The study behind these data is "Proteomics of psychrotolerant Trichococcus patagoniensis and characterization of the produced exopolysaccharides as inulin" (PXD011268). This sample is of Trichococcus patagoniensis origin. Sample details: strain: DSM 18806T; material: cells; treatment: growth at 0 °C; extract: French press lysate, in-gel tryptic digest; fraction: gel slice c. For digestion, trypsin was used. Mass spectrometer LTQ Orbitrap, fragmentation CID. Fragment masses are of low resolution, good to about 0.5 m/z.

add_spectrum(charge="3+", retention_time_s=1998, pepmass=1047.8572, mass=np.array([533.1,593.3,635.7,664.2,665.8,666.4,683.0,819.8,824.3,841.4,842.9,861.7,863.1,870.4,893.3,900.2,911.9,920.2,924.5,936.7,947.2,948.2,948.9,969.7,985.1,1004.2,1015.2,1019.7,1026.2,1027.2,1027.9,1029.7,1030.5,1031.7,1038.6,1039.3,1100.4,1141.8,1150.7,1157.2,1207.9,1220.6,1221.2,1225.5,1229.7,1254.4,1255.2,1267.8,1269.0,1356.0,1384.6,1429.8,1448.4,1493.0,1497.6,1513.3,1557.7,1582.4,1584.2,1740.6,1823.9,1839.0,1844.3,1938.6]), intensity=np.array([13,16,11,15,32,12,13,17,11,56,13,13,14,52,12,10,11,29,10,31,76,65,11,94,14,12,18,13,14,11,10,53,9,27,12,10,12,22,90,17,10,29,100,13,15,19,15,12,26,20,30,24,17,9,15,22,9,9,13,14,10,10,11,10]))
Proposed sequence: AGAGVNNVPVEEC[+57.0215]SEAGVVVFNTPGANANAVK
Conf.: low
Neutral mass: 3140.550 Da
Annotated peaks: 824.3 (y9-NH3), 841.4 (y9), 870.4 (y18-H2O++ or b18++), 924.5 (y10-H2O), 969.7 (b20++), 1038.6 (y11-H2O), 1100.4 (b22++), 1150.7 (b23++), 1221.2 (y24-H2O++), 1356.0 (b28++), 1384.6 (b14), 1557.7 (y16), 1740.6 (b18)